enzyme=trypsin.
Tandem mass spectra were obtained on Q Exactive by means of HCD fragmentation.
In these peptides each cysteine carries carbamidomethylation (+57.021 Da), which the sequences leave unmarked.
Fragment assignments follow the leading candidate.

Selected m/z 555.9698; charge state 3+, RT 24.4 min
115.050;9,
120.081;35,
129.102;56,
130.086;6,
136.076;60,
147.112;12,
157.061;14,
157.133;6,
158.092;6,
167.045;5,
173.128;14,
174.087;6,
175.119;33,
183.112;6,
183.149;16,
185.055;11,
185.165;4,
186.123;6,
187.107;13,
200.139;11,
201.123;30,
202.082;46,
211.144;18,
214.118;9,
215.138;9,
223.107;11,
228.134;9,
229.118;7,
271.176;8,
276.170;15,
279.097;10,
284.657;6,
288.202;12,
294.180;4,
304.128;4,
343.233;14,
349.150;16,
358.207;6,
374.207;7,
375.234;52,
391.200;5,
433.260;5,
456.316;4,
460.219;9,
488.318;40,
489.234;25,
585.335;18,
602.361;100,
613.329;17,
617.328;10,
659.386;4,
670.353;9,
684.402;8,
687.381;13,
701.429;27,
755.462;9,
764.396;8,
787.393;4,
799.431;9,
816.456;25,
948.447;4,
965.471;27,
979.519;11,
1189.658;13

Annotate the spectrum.
175.119 is y1, 288.202 is y2, 375.234 is y3, 488.318 is y4, 602.361 is y5, 701.429 is y6, 816.456 is y7, 979.519 is y8, 1189.658 is y10, 202.082 is b2, 349.150 is b3, 687.381 is b6, 965.471 is b8, 158.092 is y1-17, 271.176 is y2-17, 358.207 is y3-17, 585.335 is y5-17, 684.402 is y6-17, 799.431 is y7-17, 185.055 is b2-17, 460.219 is b4-17, 670.353 is b6-17, 948.447 is b8-17, 174.087 is a2, 659.386 is a6, 173.128 is int LS-28, 183.112 is int LS-18, 183.149 is int PL-28, 186.123 is int VN-28, 200.139 is int NL-28, 201.123 is int LS, 211.144 is int PL, 214.118 is int VN, 228.134 is int NL, 276.170 is int FK, 279.097 is int YD, 374.207 is int PLY, 489.234 is int PLYD, 120.081 is imm F, 136.076 is imm Y

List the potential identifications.
1. SNFKPLYDVNLSIR (0.99)